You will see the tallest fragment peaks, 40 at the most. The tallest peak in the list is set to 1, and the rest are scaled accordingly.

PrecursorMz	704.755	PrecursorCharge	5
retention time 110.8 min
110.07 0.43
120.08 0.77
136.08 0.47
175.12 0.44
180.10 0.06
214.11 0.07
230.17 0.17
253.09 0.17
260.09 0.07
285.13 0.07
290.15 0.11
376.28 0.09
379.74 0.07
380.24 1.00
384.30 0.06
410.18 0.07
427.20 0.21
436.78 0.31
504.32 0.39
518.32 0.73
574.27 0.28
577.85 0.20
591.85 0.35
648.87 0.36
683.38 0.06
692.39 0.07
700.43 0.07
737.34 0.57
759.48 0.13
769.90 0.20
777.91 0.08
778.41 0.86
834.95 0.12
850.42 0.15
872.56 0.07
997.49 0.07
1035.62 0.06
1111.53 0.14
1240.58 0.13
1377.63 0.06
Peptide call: (tmt)-K(tmt)GDLYFNSGDLLM(ox)VDHENFIYFHDR
Estimated confidence: high
Mods: a TMT 6/10/11-plex tag on the N-terminus, a TMT 6/10/11-plex tag on K1 and oxidation on M13; Theoretical neutral mass: 3518.7335 Da; Matched intensity: 90%; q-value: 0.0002; Protein: Long-chain fatty acid transport protein 2 (SLC27A2, O14975); Location: 456-480; Precursor neutral mass: 3518.739 Da; Order not fixed by the main ion series: K1-D3, G9-D10, L12-D15
Assignments: immonium H 110.07, immonium F 120.08, immonium Y 136.08, y_1 175.12, y_3++ 214.11, tag ion 230.17, DH internal 253.09, SGD internal 260.09, FH internal 285.13, y_2 290.15, b_3++ 380.24, y_3-NH3 410.18, y_3 427.20, b_4++ 436.78, b_5++ 518.32, y_4 574.27, b_6++ 591.85, b_7++ 648.87, b_8-H2O++ 683.38, b_8++ 692.39, y_5 737.34, b_3 759.48, b_10-NH3++ 769.90, b_10++ 778.41, b_11++ 834.95, y_6 850.42, b_4 872.56, y_7 997.49, b_5 1035.62, y_8 1111.53, y_9 1240.58, y_10 1377.63

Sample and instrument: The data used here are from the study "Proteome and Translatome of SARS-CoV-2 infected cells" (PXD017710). Organism: Homo sapiens. Recorded for this sample: run type: fraction series; material: cells; fraction: 5. Proteins were digested with trypsin. Spectra were acquired by HCD fragmentation; the instrument was Q Exactive HF.